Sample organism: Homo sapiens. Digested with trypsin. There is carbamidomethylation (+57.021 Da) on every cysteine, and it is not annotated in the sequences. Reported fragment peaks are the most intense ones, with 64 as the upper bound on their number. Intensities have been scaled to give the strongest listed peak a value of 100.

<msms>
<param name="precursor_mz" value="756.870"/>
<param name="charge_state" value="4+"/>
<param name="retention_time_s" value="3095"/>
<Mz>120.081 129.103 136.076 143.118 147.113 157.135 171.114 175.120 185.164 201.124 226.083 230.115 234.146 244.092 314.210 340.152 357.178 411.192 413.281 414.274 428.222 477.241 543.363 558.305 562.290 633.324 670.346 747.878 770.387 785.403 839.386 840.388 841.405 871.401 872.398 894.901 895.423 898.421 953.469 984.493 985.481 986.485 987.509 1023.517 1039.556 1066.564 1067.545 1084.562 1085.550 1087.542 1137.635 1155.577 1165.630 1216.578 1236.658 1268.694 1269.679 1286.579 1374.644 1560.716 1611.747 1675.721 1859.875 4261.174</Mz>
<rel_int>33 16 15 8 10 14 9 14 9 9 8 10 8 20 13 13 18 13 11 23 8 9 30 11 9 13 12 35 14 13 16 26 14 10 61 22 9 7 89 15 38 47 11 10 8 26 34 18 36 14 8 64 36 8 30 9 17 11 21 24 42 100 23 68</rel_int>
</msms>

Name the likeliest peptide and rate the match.
DADLRPGDIIVAIN(+0.98)GESAEGM(+15.99)LHAEAQSK
Reliability: high

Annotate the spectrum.
- y1, 147.113
- y2, 234.146
- y5, 562.290
- y6, 633.324
- y7, 770.387
- y10, 1087.542
- y11, 1216.578
- y13, 1374.644
- y15, 1560.716
- y16, 1675.721
- y17++, 894.901
- y18, 1859.875
- b8, 840.388
- b9, 953.469
- b9++, 477.241
- b10, 1066.564
- b11, 1165.630
- b12, 1236.658
- y1-H2O, 129.103
- a11, 1137.635
- internal-AIN(+0.98)G, 357.178

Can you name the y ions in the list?
y1, y2, y5, y6, y7, y10, y11, y13, y15, y16, y17 and y18.

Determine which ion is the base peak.
The signal at m/z 1675.721 is annotated y16: the last 16 residues (NGESAEGMLHAEAQSK), charge 1+.

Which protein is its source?
PDZ and LIM domain protein 2 (PDLIM2, Q96JY6), residues 40 to 68.

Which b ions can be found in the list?
b8, b9, b10, b11 and b12.